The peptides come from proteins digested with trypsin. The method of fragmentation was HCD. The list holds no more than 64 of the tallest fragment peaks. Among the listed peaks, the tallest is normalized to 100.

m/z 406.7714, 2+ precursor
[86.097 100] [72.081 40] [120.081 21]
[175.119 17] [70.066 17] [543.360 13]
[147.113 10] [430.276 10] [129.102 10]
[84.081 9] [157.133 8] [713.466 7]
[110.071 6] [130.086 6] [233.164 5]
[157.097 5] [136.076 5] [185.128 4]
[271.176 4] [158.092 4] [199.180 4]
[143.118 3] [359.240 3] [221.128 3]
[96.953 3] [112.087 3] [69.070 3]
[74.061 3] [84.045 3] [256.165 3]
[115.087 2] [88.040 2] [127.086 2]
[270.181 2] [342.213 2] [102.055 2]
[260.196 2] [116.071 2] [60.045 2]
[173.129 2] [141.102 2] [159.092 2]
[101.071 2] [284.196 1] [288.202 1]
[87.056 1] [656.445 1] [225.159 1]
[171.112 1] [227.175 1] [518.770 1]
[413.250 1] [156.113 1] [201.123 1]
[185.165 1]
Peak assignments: 72.081 (immonium V), 86.097 (immonium L/I), 112.087 (immonium R-NH3), 129.102 (a2+), 143.118 (int. GI-CO), 157.097 (b2+), 157.133 (int. LA-CO), 158.092 (y1-NH3+), 171.112 (int. GI), 175.119 (y1+), 185.128 (int. LA), 199.180 (int. IL-CO), 227.175 (int. IL), 256.165 (int. LAA), 270.181 (b3+), 271.176 (y2-NH3+), 284.196 (int. GIL), 288.202 (y2+), 342.213 (y3-NH3+), 359.240 (y3+), 413.250 (y4-NH3+), 430.276 (y4+), 543.360 (y5+), 656.445 (y6+), 713.466 (y7+)
Plausible peptides:
1) VGILAALR	99%
PTMs: none | Formula: C37H69N11O9 | Calculated mass: 811.5280 Da | Precursor error: +0.3 ppm | Explained intensity: 67% | Bonds covered: 7 of 7 | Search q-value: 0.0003 | Residues whose order the peaks leave open: none